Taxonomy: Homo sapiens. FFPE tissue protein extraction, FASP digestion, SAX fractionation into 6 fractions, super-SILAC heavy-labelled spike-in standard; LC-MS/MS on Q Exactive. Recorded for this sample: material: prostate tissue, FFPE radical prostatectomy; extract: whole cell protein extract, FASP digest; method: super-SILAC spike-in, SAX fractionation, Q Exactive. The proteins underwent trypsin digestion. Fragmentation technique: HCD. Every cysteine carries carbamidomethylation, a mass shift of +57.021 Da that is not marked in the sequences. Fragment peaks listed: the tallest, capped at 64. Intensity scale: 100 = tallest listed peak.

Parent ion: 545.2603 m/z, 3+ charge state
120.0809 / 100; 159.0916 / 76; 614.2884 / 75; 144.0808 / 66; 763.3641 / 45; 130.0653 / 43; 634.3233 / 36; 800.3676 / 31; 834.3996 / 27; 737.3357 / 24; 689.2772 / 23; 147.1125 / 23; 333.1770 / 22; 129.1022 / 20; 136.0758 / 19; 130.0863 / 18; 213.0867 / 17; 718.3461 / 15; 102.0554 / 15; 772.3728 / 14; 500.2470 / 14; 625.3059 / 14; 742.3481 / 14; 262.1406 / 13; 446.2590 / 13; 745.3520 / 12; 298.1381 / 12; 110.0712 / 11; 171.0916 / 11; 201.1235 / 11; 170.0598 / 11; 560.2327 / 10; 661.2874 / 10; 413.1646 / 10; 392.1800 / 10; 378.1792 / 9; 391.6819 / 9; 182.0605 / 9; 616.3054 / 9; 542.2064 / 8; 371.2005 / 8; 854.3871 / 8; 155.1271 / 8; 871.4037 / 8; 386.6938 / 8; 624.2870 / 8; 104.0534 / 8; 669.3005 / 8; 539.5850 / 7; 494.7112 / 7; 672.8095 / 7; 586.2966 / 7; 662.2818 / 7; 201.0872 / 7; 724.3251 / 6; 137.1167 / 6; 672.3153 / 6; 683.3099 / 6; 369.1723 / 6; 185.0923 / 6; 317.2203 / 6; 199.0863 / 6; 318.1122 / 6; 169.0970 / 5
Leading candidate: RVDENWAEGMLADK - very strong, 99%
PTMs: none | Elemental formula: C69H108N20O24S | Monoisotopic mass: 1632.7566 Da | Precursor mass error: +1.5 ppm | Intensity explained: 58% | Protein: E3 ubiquitin-protein ligase SH3RF1 (SH3RF1, Q7Z6J0) | Protein positions: 232-245 | Organism: Homo sapiens | Precursor neutral mass: 1632.759 Da | Residues the ladder does not order: R1-D3, G9-M10
Peak labels:
120.0809 / 100 b2-NH3^2; 159.0916 / 76 imm(W); 614.2884 / 75 b5; 144.0808 / 66 unknown; 763.3641 / 45 y7; 130.0653 / 43 unknown; 634.3233 / 36 y6; 800.3676 / 31 b6; 834.3996 / 27 y8; 737.3357 / 24 unknown; 689.2772 / 23 unknown; 147.1125 / 23 y1; 333.1770 / 22 y3; 129.1022 / 20 y1-H2O; 136.0758 / 19 unknown; 130.0863 / 18 y1-NH3; 213.0867 / 17 unknown; 718.3461 / 15 unknown; 102.0554 / 15 imm(E); 772.3728 / 14 a6; 500.2470 / 14 b4; 625.3059 / 14 unknown; 742.3481 / 14 unknown; 262.1406 / 13 y2; 446.2590 / 13 y4; 745.3520 / 12 y7-H2O; 298.1381 / 12 unknown; 110.0712 / 11 unknown; 171.0916 / 11 unknown; 201.1235 / 11 unknown; 170.0598 / 11 unknown; 560.2327 / 10 unknown; 661.2874 / 10 unknown; 413.1646 / 10 unknown; 392.1800 / 10 b6-NH3^2; 378.1792 / 9 unknown; 391.6819 / 9 b6-H2O^2; 182.0605 / 9 unknown; 616.3054 / 9 y6-H2O; 542.2064 / 8 unknown; 371.2005 / 8 b3; 854.3871 / 8 b7-NH3; 155.1271 / 8 unknown; 871.4037 / 8 b7; 386.6938 / 8 unknown; 624.2870 / 8 unknown; 104.0534 / 8 imm(M); 669.3005 / 8 unknown; 539.5850 / 7 prec-NH3^3; 494.7112 / 7 unknown; 672.8095 / 7 unknown; 586.2966 / 7 a5; 662.2818 / 7 unknown; 201.0872 / 7 int. AE; 724.3251 / 6 unknown; 137.1167 / 6 unknown; 672.3153 / 6 unknown; 683.3099 / 6 unknown; 369.1723 / 6 unknown; 185.0923 / 6 unknown; 317.2203 / 6 unknown; 199.0863 / 6 unknown; 318.1122 / 6 int. EGM; 169.0970 / 5 unknown